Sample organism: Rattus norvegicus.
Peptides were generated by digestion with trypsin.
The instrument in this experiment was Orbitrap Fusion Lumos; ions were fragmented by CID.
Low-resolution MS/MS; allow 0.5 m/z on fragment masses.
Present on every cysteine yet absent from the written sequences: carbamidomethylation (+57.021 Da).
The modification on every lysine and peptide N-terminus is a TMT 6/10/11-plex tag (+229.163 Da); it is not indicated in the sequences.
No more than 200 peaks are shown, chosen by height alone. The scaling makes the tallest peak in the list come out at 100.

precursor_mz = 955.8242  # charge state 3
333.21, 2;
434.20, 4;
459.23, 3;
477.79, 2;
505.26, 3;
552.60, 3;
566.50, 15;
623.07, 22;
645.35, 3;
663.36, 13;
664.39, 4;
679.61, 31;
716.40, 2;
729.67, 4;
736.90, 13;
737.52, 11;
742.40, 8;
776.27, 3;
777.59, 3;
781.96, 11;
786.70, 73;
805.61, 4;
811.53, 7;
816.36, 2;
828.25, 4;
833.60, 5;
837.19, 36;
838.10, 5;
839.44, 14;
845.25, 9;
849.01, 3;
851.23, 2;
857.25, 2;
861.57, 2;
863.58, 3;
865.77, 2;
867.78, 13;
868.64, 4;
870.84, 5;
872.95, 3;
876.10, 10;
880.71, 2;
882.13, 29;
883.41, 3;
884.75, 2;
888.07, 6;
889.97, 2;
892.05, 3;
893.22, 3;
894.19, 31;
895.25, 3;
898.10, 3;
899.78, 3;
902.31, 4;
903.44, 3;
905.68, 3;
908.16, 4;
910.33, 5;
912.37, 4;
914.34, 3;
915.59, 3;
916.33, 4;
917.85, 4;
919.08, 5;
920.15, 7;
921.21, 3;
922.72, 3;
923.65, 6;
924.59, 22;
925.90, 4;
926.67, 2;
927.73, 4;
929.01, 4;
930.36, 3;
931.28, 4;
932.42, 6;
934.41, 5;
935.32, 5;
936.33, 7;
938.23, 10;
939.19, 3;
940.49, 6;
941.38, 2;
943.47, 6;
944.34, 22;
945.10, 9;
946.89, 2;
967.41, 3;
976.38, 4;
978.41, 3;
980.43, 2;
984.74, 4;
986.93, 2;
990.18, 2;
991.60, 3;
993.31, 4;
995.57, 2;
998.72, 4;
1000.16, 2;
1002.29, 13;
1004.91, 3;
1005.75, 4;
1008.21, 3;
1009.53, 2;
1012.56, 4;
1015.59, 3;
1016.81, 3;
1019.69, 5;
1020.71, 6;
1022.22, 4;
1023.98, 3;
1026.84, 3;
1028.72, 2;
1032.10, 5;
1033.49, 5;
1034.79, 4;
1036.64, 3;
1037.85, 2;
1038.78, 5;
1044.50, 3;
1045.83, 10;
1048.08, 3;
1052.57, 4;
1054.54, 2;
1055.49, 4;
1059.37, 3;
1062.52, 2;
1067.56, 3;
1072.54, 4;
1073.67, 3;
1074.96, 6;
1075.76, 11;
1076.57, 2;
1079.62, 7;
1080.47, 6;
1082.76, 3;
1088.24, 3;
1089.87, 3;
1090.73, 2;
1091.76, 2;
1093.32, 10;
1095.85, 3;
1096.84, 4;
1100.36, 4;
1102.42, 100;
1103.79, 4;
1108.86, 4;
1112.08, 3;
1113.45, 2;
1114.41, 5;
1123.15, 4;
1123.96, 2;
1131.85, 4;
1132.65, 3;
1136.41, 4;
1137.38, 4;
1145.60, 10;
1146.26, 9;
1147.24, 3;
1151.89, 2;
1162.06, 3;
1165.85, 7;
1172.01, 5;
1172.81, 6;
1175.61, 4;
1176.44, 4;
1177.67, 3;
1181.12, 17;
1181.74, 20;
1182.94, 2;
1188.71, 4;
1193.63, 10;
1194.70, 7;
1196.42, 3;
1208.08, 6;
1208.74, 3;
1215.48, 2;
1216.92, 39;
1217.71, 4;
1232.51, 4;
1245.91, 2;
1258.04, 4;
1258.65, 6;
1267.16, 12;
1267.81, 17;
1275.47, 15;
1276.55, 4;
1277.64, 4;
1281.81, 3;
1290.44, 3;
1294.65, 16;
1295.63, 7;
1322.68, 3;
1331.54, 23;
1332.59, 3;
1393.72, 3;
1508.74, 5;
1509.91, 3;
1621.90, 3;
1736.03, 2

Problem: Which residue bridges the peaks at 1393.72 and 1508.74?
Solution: The gap equals 115.02 and corresponds to aspartate (D), which has a residue mass of 115.03.

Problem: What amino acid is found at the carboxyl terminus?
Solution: W (tryptophan).

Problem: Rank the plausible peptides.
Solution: TSDRLETVILDVTNTDSISAATQW, 99%

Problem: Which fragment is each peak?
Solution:
mz,ion
333.21,y2
434.20,y3
566.50,b8^2+
623.07,b9^2+
663.36,y6
664.39,y6 isotope
679.61,b10^2+
736.90,b11^2+
786.70,b12^2+
837.19,b13^2+
894.19,b14^2+
944.34,b15^2+
978.41,y9
1002.29,b16^2+
1045.83,b17^2+
1093.32,b18-H2O^2+
1102.42,b18^2+
1145.60,b19^2+
1181.12,b20^2+
1193.63,y11
1194.70,y11 isotope
1216.92,b21^2+
1267.16,b22^2+
1294.65,y12
1295.63,y12 isotope
1331.54,b23^2+
1393.72,y13
1508.74,y14
1509.91,y14 isotope

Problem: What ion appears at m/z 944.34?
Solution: The ion b15^2+ gives the peak at m/z 944.34; it corresponds to the first 15 residues (TSDRLETVILDVTNT), charge 2+.

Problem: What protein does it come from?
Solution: 17-beta-hydroxysteroid dehydrogenase type 6 (Hsd17b6, O54753), residues 73 to 96; it is shared, with other genes numbering 3.

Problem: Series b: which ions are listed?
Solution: b8, b9, b10, b11, b12, b13, b14, b15, b16, b17, b18, b19, b20, b21, b22 and b23.

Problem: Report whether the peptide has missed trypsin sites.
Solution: 1 skipped, after R4.